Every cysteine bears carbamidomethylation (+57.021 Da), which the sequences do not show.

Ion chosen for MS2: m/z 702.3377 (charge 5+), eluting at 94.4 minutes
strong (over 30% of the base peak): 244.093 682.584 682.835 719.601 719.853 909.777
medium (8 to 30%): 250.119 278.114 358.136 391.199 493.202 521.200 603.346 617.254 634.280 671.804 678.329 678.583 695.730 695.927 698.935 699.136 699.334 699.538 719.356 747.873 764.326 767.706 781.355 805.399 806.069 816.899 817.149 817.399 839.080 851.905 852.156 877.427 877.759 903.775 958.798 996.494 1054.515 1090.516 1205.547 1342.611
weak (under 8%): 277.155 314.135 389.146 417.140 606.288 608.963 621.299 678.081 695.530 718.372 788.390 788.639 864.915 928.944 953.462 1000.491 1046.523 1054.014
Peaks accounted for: 244.093 (b2), 250.119 (int NY-CO), 277.155 (int YL), 278.114 (int NY), 314.135 (int PDT), 358.136 (b3), 391.199 (int NYL), 493.202 (a4), 521.200 (b4), 603.346 (y6), 606.288 (a5), 617.254 (b5-NH3), 621.299 (int PDTIGH), 634.280 (b5), 671.804 (y12++), 698.935 (precursor-NH3^5), 699.136 (precursor-NH3^5 iso1), 699.334 (precursor-NH3^5 iso2), 699.538 (precursor-NH3^5 iso3), 718.372 (y7), 764.326 (b6-NH3), 767.706 (y21+++), 781.355 (b6), 805.399 (y22+++), 817.399 (b14-H2O++), 839.080 (y23+++), 864.915 (y16++), 877.427 (y24+++), 877.759 (y24+++ iso1), 909.777 (y25+++), 928.944 (y17++), 958.798 (y26+++), 996.494 (y27+++), 1054.014 (y19++), 1054.515 (y19++ iso1), 1090.516 (y10), 1205.547 (y11), 1342.611 (y12)
Best hit: NENYLFPDTIGHHIQSVTVHDGEWDTQGGIK - almost certain, 99%
PTMs: none
Elemental formula: C155H227N43O51
Intensity explained: 55%
Cleavages seen: 17 of 30
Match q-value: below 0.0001

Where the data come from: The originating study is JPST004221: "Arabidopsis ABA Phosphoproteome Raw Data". Organism(s): Arabidopsis thaliana. Recorded for this sample: strain: Col-0; genotype: wild type; material: shoot; treatment: abscisic acid (ABA); dose: 50 µM; time: 90 min; extract: phosphopeptide enrichment (HAMMOC). The protease here was trypsin. Run on Q Exactive, fragmented with HCD.